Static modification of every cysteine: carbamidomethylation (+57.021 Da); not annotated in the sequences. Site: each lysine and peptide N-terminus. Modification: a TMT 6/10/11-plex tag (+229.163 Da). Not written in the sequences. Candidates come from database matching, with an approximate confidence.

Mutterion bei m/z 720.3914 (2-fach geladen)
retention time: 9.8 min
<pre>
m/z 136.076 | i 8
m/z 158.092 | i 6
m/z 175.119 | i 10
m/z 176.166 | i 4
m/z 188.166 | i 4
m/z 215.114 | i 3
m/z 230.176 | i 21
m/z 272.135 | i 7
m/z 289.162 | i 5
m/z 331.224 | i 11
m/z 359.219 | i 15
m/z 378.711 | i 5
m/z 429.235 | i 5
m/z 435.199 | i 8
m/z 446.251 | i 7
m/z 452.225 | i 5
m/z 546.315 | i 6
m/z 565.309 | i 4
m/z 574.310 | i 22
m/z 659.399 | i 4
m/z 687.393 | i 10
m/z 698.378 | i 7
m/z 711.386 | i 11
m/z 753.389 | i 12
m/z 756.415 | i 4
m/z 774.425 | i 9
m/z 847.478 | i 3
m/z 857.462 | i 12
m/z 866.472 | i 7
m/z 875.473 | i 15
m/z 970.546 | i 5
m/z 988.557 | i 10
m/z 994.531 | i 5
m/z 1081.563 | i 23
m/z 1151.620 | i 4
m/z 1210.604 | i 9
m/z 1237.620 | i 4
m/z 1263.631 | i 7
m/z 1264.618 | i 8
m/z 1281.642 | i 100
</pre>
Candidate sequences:
1. ESQISTLYGGR 99%
PTMs: only the fixed ones | Formula: C59[13C]4H103N16[15N]O21 | Monoisotopic mass: 1438.7619 Da | Error: +4.4 ppm | Share of listed intensity explained: 59% | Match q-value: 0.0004 | Source protein: ATP-dependent zinc metalloprotease FtsH (ftsH, Q8X9L0) | Residues: 463-473 | Precursor neutral mass: 1438.768 Da | Peptide ends: one end was not made by the enzyme
What each peak is: imm Y 136.076 | y1-NH3 158.092 | y1 175.119 | y2-NH3 215.114 | y3-NH3 272.135 | y3 289.162 | a1 331.224 | b1 359.219 | y4-NH3 435.199 | b2 446.251 | y4 452.225 | a3 546.315 | y5 565.309 | b3 574.310 | a4 659.399 | b4 687.393 | precursor-H2O++ 711.386 | y7 753.389 | b5-H2O 756.415 | b5 774.425 | a6 847.478 | b6-H2O 857.462 | y8 866.472 | b6 875.473 | b7-H2O 970.546 | b7 988.557 | y9 994.531 | y10 1081.563 | b8 1151.620

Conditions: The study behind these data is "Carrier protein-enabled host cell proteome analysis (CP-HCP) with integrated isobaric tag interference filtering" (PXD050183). The specimen is from Escherichia coli. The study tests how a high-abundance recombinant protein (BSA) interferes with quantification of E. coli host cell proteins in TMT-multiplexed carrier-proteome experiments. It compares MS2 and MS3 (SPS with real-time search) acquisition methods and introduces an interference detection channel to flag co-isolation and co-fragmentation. Conditions of this sample: strain: DH5-alpha; material: cell lysate digest; medium: LB broth. Peptides were generated by digestion with trypsin. Tandem mass spectra were obtained on Orbitrap Fusion by means of HCD fragmentation.